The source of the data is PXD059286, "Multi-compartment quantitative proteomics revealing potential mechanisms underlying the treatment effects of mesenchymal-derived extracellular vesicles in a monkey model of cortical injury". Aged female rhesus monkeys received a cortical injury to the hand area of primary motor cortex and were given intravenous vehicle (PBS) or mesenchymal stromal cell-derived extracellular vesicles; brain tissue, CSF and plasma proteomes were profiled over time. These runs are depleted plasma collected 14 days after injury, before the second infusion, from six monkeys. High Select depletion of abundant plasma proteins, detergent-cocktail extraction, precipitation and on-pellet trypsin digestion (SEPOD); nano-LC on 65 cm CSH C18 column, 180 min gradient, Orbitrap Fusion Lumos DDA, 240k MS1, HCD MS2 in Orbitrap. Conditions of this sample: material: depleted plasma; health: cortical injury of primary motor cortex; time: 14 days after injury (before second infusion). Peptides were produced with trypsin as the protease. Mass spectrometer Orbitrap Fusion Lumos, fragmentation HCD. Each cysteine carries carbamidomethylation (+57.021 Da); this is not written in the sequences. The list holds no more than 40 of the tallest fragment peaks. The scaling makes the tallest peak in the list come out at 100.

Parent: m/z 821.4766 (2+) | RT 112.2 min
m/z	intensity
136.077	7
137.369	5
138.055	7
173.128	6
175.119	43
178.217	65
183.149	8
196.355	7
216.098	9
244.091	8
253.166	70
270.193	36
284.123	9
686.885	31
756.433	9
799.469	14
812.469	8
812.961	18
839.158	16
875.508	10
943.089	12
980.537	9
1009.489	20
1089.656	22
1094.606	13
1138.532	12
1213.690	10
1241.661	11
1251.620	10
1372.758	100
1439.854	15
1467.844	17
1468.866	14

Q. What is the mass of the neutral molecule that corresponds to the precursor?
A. Multiplying (m/z − 1.00728) by 2 gives a neutral mass of 1640.939 Da.

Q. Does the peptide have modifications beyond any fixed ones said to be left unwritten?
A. No modifications to list.

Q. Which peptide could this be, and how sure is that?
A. LRPGETLNVNFLLR (0.99)

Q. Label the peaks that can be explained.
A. 175.12: y1; 253.17: b2-NH3; 270.19: b2; 284.12: int. PGE; 686.89: y12++; 756.43: y13-NH3++; 812.47: precursor-H2O++; 812.96: precursor-NH3++; 875.51: y7; 980.54: b9; 1089.66: y9; 1094.61: b10; 1241.66: b11; 1372.76: y12; 1467.84: b13

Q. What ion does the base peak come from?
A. The peak at m/z 1372.758 comes from y12, that is, the last 12 residues (PGETLNVNFLLR), charge 1+.

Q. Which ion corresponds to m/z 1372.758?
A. The peak at m/z 1372.758 belongs to y12, i.e. the last 12 residues (PGETLNVNFLLR), charge 1+.